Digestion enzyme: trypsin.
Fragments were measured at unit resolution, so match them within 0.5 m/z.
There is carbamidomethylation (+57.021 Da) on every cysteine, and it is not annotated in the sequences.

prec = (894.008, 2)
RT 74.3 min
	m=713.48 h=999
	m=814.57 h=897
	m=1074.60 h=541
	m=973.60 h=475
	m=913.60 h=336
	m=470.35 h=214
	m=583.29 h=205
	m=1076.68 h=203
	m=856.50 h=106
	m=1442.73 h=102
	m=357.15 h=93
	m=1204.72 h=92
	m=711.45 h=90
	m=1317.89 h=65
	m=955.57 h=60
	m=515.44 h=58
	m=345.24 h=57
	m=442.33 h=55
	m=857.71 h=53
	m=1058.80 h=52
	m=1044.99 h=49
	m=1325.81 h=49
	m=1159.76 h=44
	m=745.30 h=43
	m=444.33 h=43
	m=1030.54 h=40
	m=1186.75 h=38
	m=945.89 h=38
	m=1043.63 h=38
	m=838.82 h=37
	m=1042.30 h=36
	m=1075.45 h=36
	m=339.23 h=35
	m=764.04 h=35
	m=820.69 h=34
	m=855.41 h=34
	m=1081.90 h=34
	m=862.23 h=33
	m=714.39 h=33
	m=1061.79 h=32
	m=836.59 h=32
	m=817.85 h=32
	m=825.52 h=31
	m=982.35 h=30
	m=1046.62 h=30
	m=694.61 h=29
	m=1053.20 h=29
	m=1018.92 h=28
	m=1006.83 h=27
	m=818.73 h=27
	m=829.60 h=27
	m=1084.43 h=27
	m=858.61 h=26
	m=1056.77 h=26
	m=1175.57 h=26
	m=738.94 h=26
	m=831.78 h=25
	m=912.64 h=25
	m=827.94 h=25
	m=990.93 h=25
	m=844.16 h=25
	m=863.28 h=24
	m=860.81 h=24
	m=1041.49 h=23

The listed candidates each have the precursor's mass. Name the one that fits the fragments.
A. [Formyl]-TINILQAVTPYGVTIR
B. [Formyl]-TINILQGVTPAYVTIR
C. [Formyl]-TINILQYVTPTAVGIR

The answer is C. The counts of b and y ions that match are 9 for A, 8 for B and 17 for C.

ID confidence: probable
Annotation: 339.23 b3-H2O, 345.24 y3, 357.15 b3, 442.33 a4, 444.33 y4, 470.35 b4, 515.44 y5, 583.29 b5, 711.45 b6, 713.48 y7, 714.39 y7 13C, 814.57 y8, 829.60 y15++, 856.50 b7-H2O, 913.60 y9, 955.57 b8-H2O, 973.60 b8, 1046.62 a9, 1074.60 b9, 1075.45 b9 13C, 1076.68 y10, 1186.75 y11-H2O, 1204.72 y11, 1317.89 y12, 1325.81 b12-H2O, 1442.73 b13